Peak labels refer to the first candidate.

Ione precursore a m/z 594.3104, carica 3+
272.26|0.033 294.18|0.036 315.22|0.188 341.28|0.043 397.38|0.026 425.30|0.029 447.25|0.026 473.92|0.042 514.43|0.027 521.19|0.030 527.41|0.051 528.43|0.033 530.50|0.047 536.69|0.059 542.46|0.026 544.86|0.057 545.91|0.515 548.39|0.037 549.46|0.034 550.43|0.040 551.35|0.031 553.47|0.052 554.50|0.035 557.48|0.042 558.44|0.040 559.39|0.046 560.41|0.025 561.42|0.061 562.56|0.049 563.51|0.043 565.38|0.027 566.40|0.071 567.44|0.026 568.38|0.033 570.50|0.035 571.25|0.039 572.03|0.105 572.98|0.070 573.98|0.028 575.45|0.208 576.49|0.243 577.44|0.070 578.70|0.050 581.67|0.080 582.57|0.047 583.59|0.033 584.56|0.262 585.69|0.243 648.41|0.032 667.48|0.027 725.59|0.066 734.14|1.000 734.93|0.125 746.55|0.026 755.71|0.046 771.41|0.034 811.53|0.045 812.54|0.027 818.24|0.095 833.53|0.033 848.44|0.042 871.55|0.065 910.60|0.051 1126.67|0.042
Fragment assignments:
272.26 b(2)
315.22 y(3)
341.28 a(3)
514.43 y(10)^2
527.41 y(5)
545.91 b(16)^3
553.47 b(5)
667.48 b(6)
734.14 b(14)^2
811.53 b(8)
812.54 b(8) M+1
818.24 b(16)^2
871.55 y(8)
910.60 b(9)
1126.67 b(11)
Plausible peptides:
#1 RDPALNSGVSQ(deam)KPDPAK - fairly confident, 95%
Mods: deamidation on Q11; Formula: C75H125N23O27; Monoisotopic mass: 1779.9115 Da; Intensity explained: 43%; Bond coverage: 10 of 16; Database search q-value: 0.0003; Protein: DNA topoisomerase 2-alpha (TOP2A, P11388); Taxon: Homo sapiens; Precursor neutral mass: 1779.909 Da; Residues whose order the peaks leave open: R1-D2, P3-L5, S10-Q11, P13-D14, P15-A16

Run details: Sample origin: Homo sapiens. The study maps proteins bound to the long non-coding RNA TUG1 in HEK293T cells by CRISPR-guided proximity biotinylation (CARPID) followed by quantitative mass spectrometry, under normal conditions and after camptothecin treatment. MALAT1-targeted CARPID serves as a specificity comparison. Sample details: strain: HEK293T; material: cells; treatment: bait: MALAT1-targeting guide RNA; method: CARPID proximity labelling, LC-MS/MS. Enzyme: trypsin. Fragment tolerance: 0.5 m/z.